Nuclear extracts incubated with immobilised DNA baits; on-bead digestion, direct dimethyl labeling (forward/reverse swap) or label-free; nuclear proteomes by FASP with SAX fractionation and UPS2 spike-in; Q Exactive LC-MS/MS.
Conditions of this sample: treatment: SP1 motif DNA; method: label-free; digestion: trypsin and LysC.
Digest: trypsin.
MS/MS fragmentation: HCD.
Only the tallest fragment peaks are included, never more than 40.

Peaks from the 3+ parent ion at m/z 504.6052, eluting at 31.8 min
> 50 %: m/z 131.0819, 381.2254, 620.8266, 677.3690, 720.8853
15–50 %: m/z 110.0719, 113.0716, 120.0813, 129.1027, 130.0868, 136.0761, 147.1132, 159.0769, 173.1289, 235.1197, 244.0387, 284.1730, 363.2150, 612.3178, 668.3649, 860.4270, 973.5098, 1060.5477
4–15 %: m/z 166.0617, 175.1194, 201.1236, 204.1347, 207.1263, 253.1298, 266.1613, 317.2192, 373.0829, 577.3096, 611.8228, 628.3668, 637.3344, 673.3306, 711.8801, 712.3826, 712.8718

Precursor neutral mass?
Subtract 1.00728 from the m/z and multiply the result by 3: 1510.794 Da.

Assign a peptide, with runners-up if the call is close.
ASLSRPLNYEPHK
Reliability: 0.99

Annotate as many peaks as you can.
110.0719 H immonium
129.1027 y1-H2O
130.0868 y1-NH3
131.0819 a2
136.0761 Y immonium
147.1132 y1
159.0769 b2
173.1289 internal-SL-CO
201.1236 internal-SL
207.1263 internal-PH-CO
235.1197 internal-PH
266.1613 y2-H2O
284.1730 y2
363.2150 y3-H2O
381.2254 y3
577.3096 y9 2+
611.8228 y10-H2O 2+
612.3178 y10-NH3 2+
620.8266 y10 2+
668.3649 y11-H2O 2+
673.3306 y5
677.3690 y11 2+
711.8801 y12-H2O 2+
712.3826 y12-H2O 2+ isotope
720.8853 y12 2+

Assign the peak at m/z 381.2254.
m/z 381.2254 corresponds to y3, i.e. the last 3 residues (PHK), charge 1+.

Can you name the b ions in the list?
b2.